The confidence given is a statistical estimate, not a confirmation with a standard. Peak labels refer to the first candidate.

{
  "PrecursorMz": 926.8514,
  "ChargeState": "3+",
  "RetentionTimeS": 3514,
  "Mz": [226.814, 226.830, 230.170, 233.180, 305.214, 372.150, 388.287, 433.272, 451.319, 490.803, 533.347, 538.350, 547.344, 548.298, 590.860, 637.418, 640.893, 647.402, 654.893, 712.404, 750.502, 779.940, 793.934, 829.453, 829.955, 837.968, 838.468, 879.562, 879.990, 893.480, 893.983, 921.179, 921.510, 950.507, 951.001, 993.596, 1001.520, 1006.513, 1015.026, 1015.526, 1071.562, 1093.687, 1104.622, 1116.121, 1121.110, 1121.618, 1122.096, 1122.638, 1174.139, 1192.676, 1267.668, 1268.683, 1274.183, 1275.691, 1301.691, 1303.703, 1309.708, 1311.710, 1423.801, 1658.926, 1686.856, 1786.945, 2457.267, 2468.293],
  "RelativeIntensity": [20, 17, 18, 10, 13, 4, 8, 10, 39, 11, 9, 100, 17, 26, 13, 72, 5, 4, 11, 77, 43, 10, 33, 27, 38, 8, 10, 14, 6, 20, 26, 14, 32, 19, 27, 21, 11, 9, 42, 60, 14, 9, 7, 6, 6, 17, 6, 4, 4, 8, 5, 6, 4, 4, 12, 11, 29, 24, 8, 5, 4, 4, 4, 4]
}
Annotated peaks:
451.32	y(1)
538.35	y(2)
637.42	y(3)
750.50	y(4)
1192.68	y(8)
1116.12	y(14)^2+
433.27	b(1)
548.30	b(2)
490.80	b(3)^2+
1093.69	b(4)
547.34	b(4)^2+
590.86	b(5)^2+
654.89	b(6)^2+
1423.80	b(7)
712.40	b(7)^2+
793.93	b(8)^2+
829.45	b(9)^2+
893.48	b(10)^2+
950.51	b(11)^2+
1015.03	b(12)^2+
1071.56	b(13)^2+
1121.11	b(14)^2+
1104.62	y(7)-NH3
1006.51	b(12)-NH3^2+
921.18	precursor-NH3^3+
372.15	QNE internal
305.21	intact tag
829.96	b(9)^2+ M+1
893.98	b(10)^2+ M+1
921.51	precursor-NH3^3+ M+1
951.00	b(11)^2+ M+1
1015.53	b(12)^2+ M+1
ID: [+304.2071]-QDK[+304.2071]ISQDYAQNEIVSK[+304.2071], probability 0.99
Mods: a TMTpro tag on the N-terminus, a TMTpro tag on K3 and a TMTpro tag on K16; Cleavages seen: 15 of 15; Taxon: Bdellovibrio bacteriovorus; Measured neutral mass: 2777.532 Da; Order not shown by the fragments: none

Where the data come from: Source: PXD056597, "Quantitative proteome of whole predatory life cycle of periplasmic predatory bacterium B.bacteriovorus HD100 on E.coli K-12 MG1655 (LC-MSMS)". Sample origin: Bdellovibrio bacteriovorus HD100. The sample: strain: HD100 and K-12 MG1655; material: cell pellet; genotype: wild type; medium: Ca/HEPES buffer. The digest was prepared with trypsin. What were the spectra measured on? Orbitrap Fusion Lumos.